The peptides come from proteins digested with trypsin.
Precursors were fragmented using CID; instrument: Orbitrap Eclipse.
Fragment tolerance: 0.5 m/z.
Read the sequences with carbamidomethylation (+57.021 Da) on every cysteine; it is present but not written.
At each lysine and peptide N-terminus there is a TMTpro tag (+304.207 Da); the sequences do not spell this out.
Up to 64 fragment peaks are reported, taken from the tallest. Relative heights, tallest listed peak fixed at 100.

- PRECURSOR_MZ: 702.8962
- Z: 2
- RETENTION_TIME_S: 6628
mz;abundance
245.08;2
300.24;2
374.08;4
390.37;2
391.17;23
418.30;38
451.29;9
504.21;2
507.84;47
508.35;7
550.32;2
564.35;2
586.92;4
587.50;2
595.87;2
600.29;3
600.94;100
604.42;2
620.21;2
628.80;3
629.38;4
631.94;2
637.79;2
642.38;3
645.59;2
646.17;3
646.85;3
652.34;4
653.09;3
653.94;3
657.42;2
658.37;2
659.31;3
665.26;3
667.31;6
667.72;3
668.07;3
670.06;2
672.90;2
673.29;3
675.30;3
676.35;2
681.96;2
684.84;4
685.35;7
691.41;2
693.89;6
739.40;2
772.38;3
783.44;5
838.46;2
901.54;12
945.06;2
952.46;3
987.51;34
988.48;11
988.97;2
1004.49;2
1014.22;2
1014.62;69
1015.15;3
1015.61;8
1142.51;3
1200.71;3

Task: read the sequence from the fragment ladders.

Precursor m/z 702.8962 at 2+ works out to 1403.778 Da neutral mass.

y fragments, read from the C-terminus, starting with one water and one proton (19.018):
y2 391.17: +372.15 = a mass that would fit W + W
y3 504.21: +113.04 = L/I
y 987.51: +483.30 = a gap of unknown composition
Going from the last y ion to the whole peptide (MH+): 417.28 = L/I with the terminal +304.21

b series (read from the N-terminus; start 1.007, a proton):
b1 418.30: +417.29 = L/I with the terminal +304.21
b 659.31: +241.01 = a gap, perhaps L/I + Q
b 772.38: +113.07 = L/I
b 901.54: +129.16 = E
b 1014.62: +113.08 = L/I
b 1200.71: +186.09 = W
Final b -> MH+ less water: 186.06 = W

What the steps support is L[gap 241.01]LELWW; they leave the rest open. L is written for L/I.

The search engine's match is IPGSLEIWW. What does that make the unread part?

The gap of 241.01 is PGS, calculated 241.106.
Whole peptide: calculated 1403.777 Da, measured 1403.778.

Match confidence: confident
Marked peaks:
- 391.17: y2
- 504.21: y3
- 987.51: y8
- 418.30: b1
- 659.31: b4
- 772.38: b5
- 901.54: b6
- 1014.62: b7
- 1200.71: b8
- 390.37: a1
- 693.89: parent-H2O++
- 988.48: y8 M+1